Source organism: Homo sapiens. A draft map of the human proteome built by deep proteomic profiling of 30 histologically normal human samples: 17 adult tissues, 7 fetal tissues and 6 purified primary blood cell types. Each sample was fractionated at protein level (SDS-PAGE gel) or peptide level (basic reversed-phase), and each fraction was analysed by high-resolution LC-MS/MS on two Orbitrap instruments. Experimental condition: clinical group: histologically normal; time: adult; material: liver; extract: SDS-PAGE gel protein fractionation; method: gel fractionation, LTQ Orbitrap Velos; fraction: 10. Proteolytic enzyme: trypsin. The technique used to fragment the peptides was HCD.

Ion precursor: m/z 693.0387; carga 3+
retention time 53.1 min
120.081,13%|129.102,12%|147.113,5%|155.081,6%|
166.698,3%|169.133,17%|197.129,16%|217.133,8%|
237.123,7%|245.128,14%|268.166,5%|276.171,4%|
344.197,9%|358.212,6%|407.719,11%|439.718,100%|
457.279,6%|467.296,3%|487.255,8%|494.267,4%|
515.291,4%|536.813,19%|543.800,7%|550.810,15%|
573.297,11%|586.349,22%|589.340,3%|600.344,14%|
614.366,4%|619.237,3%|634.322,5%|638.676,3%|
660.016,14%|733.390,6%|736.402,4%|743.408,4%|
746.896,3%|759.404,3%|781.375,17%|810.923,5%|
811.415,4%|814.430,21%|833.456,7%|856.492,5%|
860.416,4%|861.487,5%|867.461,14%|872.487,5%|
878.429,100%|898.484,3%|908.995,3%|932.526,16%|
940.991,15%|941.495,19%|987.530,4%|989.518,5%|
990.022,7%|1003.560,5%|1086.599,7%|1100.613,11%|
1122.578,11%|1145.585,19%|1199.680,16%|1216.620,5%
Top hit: VPFLEFKAPGIPSGM[Oxidation]ETLK
Match confidence: high
Elemental formula: C97H153N21O27S; Calculated monoisotopic mass: 2076.0966 Da; From protein: Sulfotransferase 1A1 (SULT1A1, P50225); Protein positions: 79-97; Neutral mass: 2076.094 Da; Order not shown by the fragments: E5-F6, S13-L18
Fragment ions:
mz,ion
147.113,y(1)
781.375,y(7)
878.429,y(8)
439.718,y(8) 2+
1145.585,y(11)
573.297,y(11) 2+
1216.620,y(12)
810.923,y(15) 2+
867.461,y(16) 2+
940.991,y(17) 2+
989.518,y(18) 2+
660.016,y(18) 3+
197.129,b(2)
344.197,b(3)
457.279,b(4)
733.390,b(6)
861.487,b(7)
932.526,b(8)
515.291,b(9) 2+
1086.599,b(10)
543.800,b(10) 2+
1199.680,b(11)
600.344,b(11) 2+
129.102,y(1)-H2O
814.430,y(8)-CH4SO
860.416,y(8)-H2O
407.719,y(8)-CH4SO 2+
487.255,y(9)-H2O 2+
908.995,y(17)-CH4SO 2+
169.133,a(2)
155.081,int PG
217.133,int PF-CO
245.128,int PF
268.166,int PGI
276.171,int FK
358.212,int PFL
619.237,int PSGM[Oxidation]ET
634.322,int PFLEF
120.081,imm. F
941.495,y(17) 2+ iso1
990.022,y(18) 2+ iso1